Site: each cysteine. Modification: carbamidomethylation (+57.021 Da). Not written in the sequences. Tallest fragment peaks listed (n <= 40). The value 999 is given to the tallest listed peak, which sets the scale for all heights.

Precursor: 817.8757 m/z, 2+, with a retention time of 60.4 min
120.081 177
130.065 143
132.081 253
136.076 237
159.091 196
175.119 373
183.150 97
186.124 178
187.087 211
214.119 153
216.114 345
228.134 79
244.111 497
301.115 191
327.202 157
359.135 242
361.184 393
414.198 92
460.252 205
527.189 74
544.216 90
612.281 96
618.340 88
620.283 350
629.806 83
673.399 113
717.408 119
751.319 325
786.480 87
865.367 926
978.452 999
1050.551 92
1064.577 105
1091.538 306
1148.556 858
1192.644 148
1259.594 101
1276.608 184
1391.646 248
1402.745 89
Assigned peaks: y(1)+ +R at 175.119, y(3)+ +GE at 361.184, y(4)+ +V at 460.252, y(5)+ +C at 620.283, y(6)+ +M at 751.319, y(7)+ +N at 865.367, y(8)+ +L at 978.452, y(9)+ +L at 1091.538, y(10)+ +G at 1148.556, y(11)+ +Q at 1276.608, y(12)+ +D at 1391.646, b(2)+ +GW at 244.111, b(3)+ +D at 359.135, b(5)+ +QG at 544.216, y(11)-NH3+ at 1259.594, y(11)-H2O++ at 629.806, b(5)-NH3+ at 527.189, a(2)+ at 216.114, LN internal at 228.134, DQG internal at 301.115, DQGL internal at 414.198, imm W at 159.091
Matches:
1. GWDQGLLNMCVGER (prob. 99%)
Molecular formula: C68H107N21O22S2
Intensity explained: 74%
Cleavages seen: 11 of 13
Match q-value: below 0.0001
Order not fixed by the main ion series: G1-W2, G12-E13

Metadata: The runs appear to be proteomic (1 µg total) injections of what may be sand samples, possibly extracted with acetic acid. They fall into two groups (e1 and e2) with three runs each. Protease used: trypsin. Dissociation method: HCD.